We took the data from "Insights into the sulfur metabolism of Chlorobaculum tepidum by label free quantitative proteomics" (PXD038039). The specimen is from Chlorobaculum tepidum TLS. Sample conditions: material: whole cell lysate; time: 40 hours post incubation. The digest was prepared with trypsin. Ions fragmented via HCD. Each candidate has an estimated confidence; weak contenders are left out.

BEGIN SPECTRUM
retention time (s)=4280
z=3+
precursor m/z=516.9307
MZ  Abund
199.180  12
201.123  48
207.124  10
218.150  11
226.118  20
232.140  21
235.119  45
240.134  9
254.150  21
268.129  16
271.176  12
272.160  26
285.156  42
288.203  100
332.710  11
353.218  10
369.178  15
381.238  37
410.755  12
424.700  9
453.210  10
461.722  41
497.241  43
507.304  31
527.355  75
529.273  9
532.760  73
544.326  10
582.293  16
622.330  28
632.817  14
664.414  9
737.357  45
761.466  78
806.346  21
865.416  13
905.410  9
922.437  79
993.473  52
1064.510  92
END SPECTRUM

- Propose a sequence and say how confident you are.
  NGITVAAGQDDFKGR [high]

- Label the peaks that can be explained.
  201.123 int(TV), 232.140 y2, 268.129 b3-NH3, 285.156 b3, 424.700 y7-NH3++, 453.210 y8-NH3++, 461.722 y8++, 497.241 y9++, 507.304 y4, 532.760 y10++, 582.293 y11++, 622.330 y5, 632.817 y12++, 737.357 y6, 865.416 y7, 905.410 y8-NH3, 922.437 y8, 993.473 y9, 1064.510 y10
Probable co-eluting peptide: GTIPHPIVAK (2+, m/z 516.81): 218.150 y2, 272.160 b3, 527.355 y5, 664.414 y6, 761.466 y7